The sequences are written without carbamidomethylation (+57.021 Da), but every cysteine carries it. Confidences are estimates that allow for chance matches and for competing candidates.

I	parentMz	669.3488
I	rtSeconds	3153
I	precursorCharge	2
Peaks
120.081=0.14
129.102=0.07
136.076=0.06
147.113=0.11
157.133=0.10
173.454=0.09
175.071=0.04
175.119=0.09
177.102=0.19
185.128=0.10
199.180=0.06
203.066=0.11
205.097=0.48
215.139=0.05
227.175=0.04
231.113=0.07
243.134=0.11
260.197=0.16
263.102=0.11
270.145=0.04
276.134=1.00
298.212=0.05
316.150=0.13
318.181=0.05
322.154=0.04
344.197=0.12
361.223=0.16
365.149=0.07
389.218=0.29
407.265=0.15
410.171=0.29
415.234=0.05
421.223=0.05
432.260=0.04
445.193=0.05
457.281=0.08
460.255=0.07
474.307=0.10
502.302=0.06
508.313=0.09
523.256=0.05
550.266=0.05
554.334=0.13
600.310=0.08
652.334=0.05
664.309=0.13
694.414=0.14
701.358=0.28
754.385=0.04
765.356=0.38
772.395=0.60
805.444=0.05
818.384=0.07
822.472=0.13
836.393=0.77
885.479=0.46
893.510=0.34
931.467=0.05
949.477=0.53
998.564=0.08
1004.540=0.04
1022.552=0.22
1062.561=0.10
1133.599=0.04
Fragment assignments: 175.119 [y_1], 322.154 [y_2], 421.223 [y_3], 550.266 [y_4], 664.309 [y_5], 765.356 [y_6], 836.393 [y_7], 949.477 [y_8], 1062.561 [y_9], 1133.599 [y_10], 205.097 [b_2], 276.134 [b_3], 389.218 [b_4], 502.302 [b_5], 600.310 [y_5-CH4SO], 701.358 [y_6-CH4SO], 772.395 [y_7-CH4SO], 818.384 [y_7-H2O], 885.479 [y_8-CH4SO], 931.467 [y_8-H2O], 998.564 [y_9-CH4SO], 177.102 [a_2], 361.223 [a_4], 474.307 [a_5], 157.133 [int AL-CO], 185.128 [int AL], 199.180 [int LL-CO], 227.175 [int LL], 298.212 [int ALL], 120.081 [imm. F]
Rank 1: GFALLATNEVM[+15.9949]R
Match confidence: confident, 99%
Other contenders: none in contention
Modifications: oxidation on M11 | Formula: C58H96N16O18S | Theoretical neutral mass: 1336.6809 Da | Mass error: +1.6 ppm | Explained intensity: 66% | Bond coverage: 10 of 11 | Order not shown by the fragments: G1-F2

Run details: The study's record names Sulfurospirillum multivorans and Sulfurospirillum cavolei NBRC 109482. Sample details: material: cells; extract: crude extract, short SDS gel cleanup. Digestion enzyme: trypsin. MS instrument: Orbitrap Fusion | fragmentation: HCD.